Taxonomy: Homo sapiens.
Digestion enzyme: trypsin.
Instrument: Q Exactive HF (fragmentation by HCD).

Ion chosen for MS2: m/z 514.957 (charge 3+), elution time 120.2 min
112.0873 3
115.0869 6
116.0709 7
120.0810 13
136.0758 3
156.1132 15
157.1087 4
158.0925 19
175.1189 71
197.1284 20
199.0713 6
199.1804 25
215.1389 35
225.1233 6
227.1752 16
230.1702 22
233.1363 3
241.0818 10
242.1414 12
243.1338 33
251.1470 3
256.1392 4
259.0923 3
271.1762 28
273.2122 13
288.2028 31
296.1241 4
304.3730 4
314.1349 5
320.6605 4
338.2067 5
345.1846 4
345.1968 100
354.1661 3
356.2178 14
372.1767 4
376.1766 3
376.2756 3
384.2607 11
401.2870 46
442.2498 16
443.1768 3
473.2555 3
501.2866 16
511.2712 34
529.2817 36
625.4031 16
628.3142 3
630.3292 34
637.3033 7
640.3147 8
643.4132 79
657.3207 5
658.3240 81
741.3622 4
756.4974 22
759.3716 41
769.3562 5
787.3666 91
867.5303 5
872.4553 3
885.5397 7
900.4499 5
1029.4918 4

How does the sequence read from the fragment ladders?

The precursor sits at m/z 514.957 with charge 3+, so the neutral mass is 1541.849 Da.

From a start of water plus a proton (19.018), the y ions read from the C-terminal end:
y1 175.1189: +156.1011 = R
y2 288.2028: +113.0839 = L/I
y3 401.2870: +113.0842 = L/I
y5 643.4132: +242.1262 = a gap that may be E + L/I (this step gives no order)
y6 756.4974: +113.0842 = L/I
y7 885.5397: +129.0423 = E
The gap from the last y ion to the whole peptide (MH+) is 657.32, which corresponds to an unresolved gap

b series, N-terminal end first, starting from the mass of a proton (1.007):
b1 345.1968: +344.1895 = D with the terminal +229.16
b2 442.2498: +97.0530 = P
b3 529.2817: +87.0319 = S
b4 658.3240: +129.0423 = E
b5 787.3666: +129.0426 = E
b6 900.4499: +113.0833 = L/I
b7 1029.4918: +129.0419 = E

The complement of y 401.2870 lies 113.08 from b 1029.4918: L/I

The match is [TMT6plex]-DPSEEIEILLR (calculated mass 1541.850 Da). The ladders do not distinguish L from I.

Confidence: 99%
Matched peaks:
- 112.0873: imm R-17
- 157.1087: y1-18
- 158.0925: y1-17
- 175.1189: y1
- 199.1804: internal IL-28
- 215.1389: internal EI-28
- 225.1233: internal EI-18
- 227.1752: internal IL
- 230.1702: whole tag
- 241.0818: internal EE-18
- 243.1338: internal EI
- 259.0923: internal EE
- 271.1762: y2-17
- 288.2028: y2
- 296.1241: internal PSE-18
- 314.1349: internal PSE
- 338.2067: internal IEI-18
- 345.1968: b1
- 354.1661: internal EEI-18
- 356.2178: internal IEI
- 372.1767: internal EEI
- 384.2607: y3-17
- 401.2870: y3
- 442.2498: b2
- 443.1768: internal PSEE
- 501.2866: a3
- 511.2712: b3-18
- 529.2817: b3
- 625.4031: y5-18
- 630.3292: a4
- 640.3147: b4-18
- 643.4132: y5
- 658.3240: b4
- 756.4974: y6
- 759.3716: a5
- 769.3562: b5-18
- 787.3666: b5
- 867.5303: y7-18
- 872.4553: a6
- 885.5397: y7
- 900.4499: b6
- 1029.4918: b7